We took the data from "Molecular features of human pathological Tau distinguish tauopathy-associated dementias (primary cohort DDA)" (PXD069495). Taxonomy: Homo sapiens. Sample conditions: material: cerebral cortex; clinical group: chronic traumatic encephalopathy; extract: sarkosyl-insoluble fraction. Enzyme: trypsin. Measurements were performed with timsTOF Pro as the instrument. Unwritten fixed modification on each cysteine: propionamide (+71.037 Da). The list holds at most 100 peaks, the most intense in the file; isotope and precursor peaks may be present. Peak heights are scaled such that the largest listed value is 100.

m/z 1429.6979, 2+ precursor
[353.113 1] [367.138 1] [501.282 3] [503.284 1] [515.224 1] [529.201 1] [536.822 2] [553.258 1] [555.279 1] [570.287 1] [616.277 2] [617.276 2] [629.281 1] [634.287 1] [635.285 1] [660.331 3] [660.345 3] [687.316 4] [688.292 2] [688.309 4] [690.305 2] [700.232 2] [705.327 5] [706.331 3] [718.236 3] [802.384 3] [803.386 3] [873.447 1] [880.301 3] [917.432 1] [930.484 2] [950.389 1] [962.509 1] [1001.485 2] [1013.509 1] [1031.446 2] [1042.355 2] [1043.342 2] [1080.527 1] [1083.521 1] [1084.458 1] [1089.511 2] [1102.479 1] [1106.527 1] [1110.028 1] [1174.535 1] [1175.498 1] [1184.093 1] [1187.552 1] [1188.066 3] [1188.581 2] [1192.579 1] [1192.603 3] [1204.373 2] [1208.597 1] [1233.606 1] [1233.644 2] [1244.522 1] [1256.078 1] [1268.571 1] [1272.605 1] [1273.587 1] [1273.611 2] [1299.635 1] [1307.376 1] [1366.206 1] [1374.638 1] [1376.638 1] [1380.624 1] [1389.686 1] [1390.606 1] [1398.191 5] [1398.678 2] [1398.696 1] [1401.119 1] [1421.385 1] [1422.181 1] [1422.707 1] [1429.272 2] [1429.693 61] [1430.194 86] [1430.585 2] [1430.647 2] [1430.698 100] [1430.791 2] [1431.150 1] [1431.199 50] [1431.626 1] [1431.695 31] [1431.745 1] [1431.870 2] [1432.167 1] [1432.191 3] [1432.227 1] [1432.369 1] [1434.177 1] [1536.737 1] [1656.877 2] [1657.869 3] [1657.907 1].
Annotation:
501.282,y4
515.224,b5-H2O
570.287,b6-CH4SO
616.277,b6-H2O
634.287,b6
687.316,b7-H2O
688.292,b7-NH3
705.327,b7
706.331,b7+i
802.384,b8
803.386,b8+i
917.432,y8
1031.446,y9
1102.479,y10
1233.606,y24-H2O²⁺
1244.522,b12-NH3
1272.605,y12
1374.638,b13
Match: NM[Oxidation]ITGTAPLDGCILVVAANDGPM[Oxidation]PQTR 90%
PTMs: oxidation on M2 and oxidation on M23; Calculated mass: 2857.3772 Da; Share of listed intensity explained: 8%; From protein: Elongation factor Tu, mitochondrial (TUFM, P49411); Location: 139-165; Neutral mass: 2857.381 Da